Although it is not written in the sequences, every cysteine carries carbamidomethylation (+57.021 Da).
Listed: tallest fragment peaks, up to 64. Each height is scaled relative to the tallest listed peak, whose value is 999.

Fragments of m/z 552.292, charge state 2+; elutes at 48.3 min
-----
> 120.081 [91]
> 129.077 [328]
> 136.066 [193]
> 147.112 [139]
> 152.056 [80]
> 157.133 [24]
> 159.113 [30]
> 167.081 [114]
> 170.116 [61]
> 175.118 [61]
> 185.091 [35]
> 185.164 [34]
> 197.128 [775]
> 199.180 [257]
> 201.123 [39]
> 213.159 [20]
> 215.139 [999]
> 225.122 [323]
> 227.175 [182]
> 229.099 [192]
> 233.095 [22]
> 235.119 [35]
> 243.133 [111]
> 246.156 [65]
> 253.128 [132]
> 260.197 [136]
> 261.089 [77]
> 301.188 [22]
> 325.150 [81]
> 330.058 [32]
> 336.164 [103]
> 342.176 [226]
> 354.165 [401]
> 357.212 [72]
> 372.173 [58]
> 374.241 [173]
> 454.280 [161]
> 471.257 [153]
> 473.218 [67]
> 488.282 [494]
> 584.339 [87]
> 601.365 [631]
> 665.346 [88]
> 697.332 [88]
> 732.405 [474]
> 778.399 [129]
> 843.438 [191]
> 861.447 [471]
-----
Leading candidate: EIEMLNNLK (confidence 99%)
PTMs: none; Chemical formula: C47H82N12O16S; Monoisotopic mass: 1102.5692 Da; Matched intensity: 61%; Cleavages seen: 7 of 8; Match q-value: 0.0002; Organism: Homo sapiens; Measured neutral mass: 1102.569 Da; Stretches of unproven order: E1-I2
Peak assignments: [(147.112, "y1"), (260.197, "y2"), (374.241, "y3"), (488.282, "y4"), (601.365, "y5"), (301.188, "y5++"), (732.405, "y6"), (861.447, "y7"), (243.133, "b2"), (372.173, "b3"), (357.212, "y3-NH3"), (471.257, "y4-NH3"), (584.339, "y5-NH3"), (843.438, "y7-H2O"), (225.122, "b2-H2O"), (354.165, "b3-H2O"), (215.139, "a2"), (233.095, "int EM-CO"), (261.089, "int EM"), (342.176, "int LNN"), (473.218, "int MLNN")]

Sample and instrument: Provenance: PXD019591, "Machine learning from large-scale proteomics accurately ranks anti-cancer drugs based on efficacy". Derived from Homo sapiens. Experimental condition: material: cancer cell line. The digestion used trypsin. Mass spectrometer: Q Exactive Plus.